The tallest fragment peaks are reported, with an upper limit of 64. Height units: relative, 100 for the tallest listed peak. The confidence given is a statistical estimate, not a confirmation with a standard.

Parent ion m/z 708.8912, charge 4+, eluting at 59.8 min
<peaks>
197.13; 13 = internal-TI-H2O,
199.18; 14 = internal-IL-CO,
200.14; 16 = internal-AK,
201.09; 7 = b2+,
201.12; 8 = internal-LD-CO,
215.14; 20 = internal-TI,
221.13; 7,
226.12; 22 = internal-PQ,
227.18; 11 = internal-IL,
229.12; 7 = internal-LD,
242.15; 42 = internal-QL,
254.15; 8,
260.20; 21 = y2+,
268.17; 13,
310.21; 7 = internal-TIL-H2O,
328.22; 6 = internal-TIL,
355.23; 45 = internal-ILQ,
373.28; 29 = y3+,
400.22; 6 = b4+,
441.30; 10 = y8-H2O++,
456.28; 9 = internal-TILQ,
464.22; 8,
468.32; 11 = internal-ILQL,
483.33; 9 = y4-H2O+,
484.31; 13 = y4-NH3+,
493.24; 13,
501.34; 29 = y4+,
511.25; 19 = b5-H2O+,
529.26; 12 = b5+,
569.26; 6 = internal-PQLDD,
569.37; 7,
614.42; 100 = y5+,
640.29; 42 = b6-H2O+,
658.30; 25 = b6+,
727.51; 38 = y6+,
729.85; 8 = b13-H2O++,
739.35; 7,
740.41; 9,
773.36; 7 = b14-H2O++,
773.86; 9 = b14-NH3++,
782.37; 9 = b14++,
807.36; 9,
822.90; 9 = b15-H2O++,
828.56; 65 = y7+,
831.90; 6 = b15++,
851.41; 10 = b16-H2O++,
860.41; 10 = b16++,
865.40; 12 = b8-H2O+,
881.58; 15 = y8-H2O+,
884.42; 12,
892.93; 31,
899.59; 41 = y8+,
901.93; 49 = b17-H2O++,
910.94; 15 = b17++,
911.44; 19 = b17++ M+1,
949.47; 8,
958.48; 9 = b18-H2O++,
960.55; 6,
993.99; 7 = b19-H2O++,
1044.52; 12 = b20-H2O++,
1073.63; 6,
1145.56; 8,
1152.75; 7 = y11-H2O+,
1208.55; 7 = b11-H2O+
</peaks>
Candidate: EAAKEEPQLDDLHSVGTIATILQLLK, probability 0.99
Mods: none | Precursor error: +2.7 ppm | Share of listed intensity explained: 86% | Protein match: Lon protease (lon, B6EHK6) | Protein's organism: Aliivibrio salmonicida | Neutral mass: 2831.536 Da | Residues whose order the peaks leave open: E1-A2, A3-K4, P7-S14, L25-K26

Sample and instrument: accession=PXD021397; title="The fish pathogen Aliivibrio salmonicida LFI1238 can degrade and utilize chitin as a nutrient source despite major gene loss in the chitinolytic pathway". The sample originates from Aliivibrio salmonicida LFI1238. Experimental condition: strain: LFI1238; medium: minimal medium with 1% beta-chitin as sole carbon source; time: mid-exponential phase. Peptides were generated by digestion with trypsin. Data were collected with HCD fragmentation on Q Exactive.